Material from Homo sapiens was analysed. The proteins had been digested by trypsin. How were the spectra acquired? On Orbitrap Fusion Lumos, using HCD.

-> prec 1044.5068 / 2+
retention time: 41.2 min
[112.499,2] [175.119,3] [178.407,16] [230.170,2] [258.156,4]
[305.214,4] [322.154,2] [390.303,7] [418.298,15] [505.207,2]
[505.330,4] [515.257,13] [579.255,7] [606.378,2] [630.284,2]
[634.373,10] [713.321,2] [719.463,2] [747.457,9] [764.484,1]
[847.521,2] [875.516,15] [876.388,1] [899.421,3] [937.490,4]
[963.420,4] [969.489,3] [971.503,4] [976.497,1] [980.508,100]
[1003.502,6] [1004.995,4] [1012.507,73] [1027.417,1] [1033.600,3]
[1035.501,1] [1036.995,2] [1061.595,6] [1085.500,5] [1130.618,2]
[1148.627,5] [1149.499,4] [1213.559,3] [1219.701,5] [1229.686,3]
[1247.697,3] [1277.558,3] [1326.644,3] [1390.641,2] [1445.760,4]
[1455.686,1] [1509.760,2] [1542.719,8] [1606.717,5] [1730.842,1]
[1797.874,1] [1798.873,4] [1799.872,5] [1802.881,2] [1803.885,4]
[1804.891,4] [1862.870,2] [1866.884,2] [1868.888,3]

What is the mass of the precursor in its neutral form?
First m/z − 1.00728, then × 2: 2086.999 Da.

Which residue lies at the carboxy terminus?
Arginine, written R.

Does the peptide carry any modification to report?
Yes. What should be reported: a TMTpro tag on the N-terminus, oxidation on M9 and oxidation on M13.

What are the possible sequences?
(tmtpro)-ISELQWSVM(ox)DQEM(ox)R
Probability: 99%

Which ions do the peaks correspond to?
175.119	y1+
258.156	y2-CH4SO+
305.214	cleaved tag
322.154	y2+
390.303	a1+
418.298	b1+
505.207	y8-H2O++
505.330	b2+
515.257	y4-CH4SO+
579.255	y4+
606.378	a3+
630.284	y5-CH4SO+
634.373	b3+
719.463	a4+
747.457	b4+
847.521	a5+
875.516	b5+
876.388	y7-CH4SO+
963.420	y8-CH4SO+
1012.507	precursor-CH4SO++
1027.417	y8+
1033.600	a6+
1035.501	precursor-H2O++
1061.595	b6+
1130.618	b7-H2O+
1148.627	b7+
1149.499	y9-CH4SO+
1219.701	a8+
1229.686	b8-H2O+
1247.697	b8+
1277.558	y10-CH4SO+
1390.641	y11-CH4SO+
1445.760	b10-CH4SO+
1509.760	b10+
1606.717	y13-CH4SO+

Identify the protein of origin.
Mitotic spindle assembly checkpoint protein MAD1 (MAD1L1, Q9Y6D9), residues 166 to 179.

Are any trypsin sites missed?
There are none.